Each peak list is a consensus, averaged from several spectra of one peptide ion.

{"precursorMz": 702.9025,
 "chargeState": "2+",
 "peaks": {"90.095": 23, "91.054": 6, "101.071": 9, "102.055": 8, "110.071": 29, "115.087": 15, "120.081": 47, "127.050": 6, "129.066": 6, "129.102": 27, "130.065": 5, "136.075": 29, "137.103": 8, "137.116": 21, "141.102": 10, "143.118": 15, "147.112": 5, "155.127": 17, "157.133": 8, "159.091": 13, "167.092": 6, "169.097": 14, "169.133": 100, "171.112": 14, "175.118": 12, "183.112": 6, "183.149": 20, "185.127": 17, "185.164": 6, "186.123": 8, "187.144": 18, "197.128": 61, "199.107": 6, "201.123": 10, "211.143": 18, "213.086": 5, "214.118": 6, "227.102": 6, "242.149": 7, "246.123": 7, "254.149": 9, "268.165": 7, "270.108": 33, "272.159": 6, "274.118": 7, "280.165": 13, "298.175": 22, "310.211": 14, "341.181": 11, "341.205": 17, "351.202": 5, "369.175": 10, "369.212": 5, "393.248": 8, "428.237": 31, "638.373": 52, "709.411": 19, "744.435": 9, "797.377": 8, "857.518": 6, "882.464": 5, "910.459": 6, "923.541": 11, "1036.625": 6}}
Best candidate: GDPVITIAPLSWK(+8), probability 99%
Modified residues: a heavy SILAC label on K13
Formula: C60[13C]6H105N13[15N]2O18
Calculated mass: 1403.7904 Da
Cleavages seen: 8 of 12
From protein: Protein YdgA (ydgA, P77804)
Residues: 352-364
What each peak is:
ion	m/z
y1-H2O	137.116
y1	155.127
immonium W	159.091
b3	270.108
internal PLS-H2O	280.165
internal PLS	298.175
internal PVI	310.211
a4	341.181
y2	341.205
b4	369.175
internal APLS	369.212
y3	428.237
y5	638.373
y6	709.411
y8	923.541
y9	1036.625

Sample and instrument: Biological source: Escherichia coli. Dissociation method: HCD.